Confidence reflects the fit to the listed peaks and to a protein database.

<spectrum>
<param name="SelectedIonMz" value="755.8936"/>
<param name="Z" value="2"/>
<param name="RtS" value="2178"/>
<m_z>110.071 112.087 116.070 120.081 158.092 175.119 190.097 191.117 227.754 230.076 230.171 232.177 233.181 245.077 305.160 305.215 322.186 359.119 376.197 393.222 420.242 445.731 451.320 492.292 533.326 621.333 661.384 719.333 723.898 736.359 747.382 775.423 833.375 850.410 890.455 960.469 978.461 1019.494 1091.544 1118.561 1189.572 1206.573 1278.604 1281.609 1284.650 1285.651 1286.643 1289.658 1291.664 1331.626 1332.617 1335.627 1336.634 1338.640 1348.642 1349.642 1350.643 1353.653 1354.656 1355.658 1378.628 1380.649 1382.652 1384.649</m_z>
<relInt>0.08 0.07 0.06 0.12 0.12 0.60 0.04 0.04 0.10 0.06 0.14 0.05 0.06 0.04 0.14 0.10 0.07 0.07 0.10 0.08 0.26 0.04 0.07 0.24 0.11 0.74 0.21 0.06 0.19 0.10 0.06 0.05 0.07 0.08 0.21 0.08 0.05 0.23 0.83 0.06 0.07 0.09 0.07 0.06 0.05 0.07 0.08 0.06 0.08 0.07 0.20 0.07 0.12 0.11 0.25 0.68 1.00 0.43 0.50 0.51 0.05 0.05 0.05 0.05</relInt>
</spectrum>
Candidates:
#1 (+304.21)-DLQNDEVAFR | 0.99
PTMs: a TMTpro tag on the N-terminus
Formula: C59[13C]7H104N16[15N]2O22
Theoretical neutral mass: 1509.7748 Da
Intensity explained: 46%
Cleavages seen: 9 of 9
Protein: Small ribosomal subunit protein eS1 (RPS3A, P61247)
Position in protein: 73-82
Observed mass: 1509.773 Da
Specificity: one end was not made by the enzyme
Peaks accounted for: y1 175.119 | y2 322.186 | y3 393.222 | y4 492.292 | y5 621.333 | y6 736.359 | y7 850.410 | y8 978.461 | y9 1091.544 | b1 420.242 | b2 533.326 | b3 661.384 | b4 775.423 | b5 890.455 | b6 1019.494 | b7 1118.561 | y1-NH3 158.092 | y2-NH3 305.160 | y3-NH3 376.197 | y6-NH3 719.333 | y7-NH3 833.375 | parent-NH3 2+ 747.382 | ND internal 230.076 | DE internal 245.077 | NDE internal 359.119 | imm. R-NH3 112.087 | imm. F 120.081 | intact tag 305.215

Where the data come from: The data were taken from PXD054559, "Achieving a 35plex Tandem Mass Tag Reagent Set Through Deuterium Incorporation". Species: Homo sapiens. Experimental condition: material: cells. The digest was prepared with trypsin. Fragmentation by HCD.